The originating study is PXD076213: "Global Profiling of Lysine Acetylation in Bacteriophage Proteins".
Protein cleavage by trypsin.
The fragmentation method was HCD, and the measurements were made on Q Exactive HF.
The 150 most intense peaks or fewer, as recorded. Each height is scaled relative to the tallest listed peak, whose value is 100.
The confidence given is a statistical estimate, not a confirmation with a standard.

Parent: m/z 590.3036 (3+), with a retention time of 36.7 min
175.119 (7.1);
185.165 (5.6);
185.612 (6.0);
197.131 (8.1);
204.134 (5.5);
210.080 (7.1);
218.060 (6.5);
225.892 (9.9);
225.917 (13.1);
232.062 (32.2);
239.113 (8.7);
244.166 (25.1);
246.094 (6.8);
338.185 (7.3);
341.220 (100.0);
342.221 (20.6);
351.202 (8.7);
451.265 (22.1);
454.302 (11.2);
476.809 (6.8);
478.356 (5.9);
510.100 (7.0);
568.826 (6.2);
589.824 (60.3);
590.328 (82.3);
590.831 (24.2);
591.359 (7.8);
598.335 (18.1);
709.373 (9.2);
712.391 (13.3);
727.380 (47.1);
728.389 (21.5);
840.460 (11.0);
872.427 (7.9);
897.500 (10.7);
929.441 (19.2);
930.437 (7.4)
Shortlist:
#1 HTVLFELGC(cam)EELPPK (very strong, 99%)
Modifications: carbamidomethylation on C9
Formula: C80H125N19O24S
Calculated mass: 1767.8866 Da
Precursor mass error: +1.4 ppm
Intensity explained: 54%
Neutral mass: 1767.889 Da
Residues the ladder does not order: H1-T2, P14-K15
Ion assignments:
y2	244.166
y3	341.220
y4	454.302
y6	712.391
y7	872.427
y8	929.441
b2	239.113
b3	338.185
b4	451.265
b5	598.335
b6	727.380
b7	840.460
b8	897.500
b6-18	709.373
int. GC(cam)	218.060
y3 13C	342.221
b6 13C	728.389
y8 13C	930.437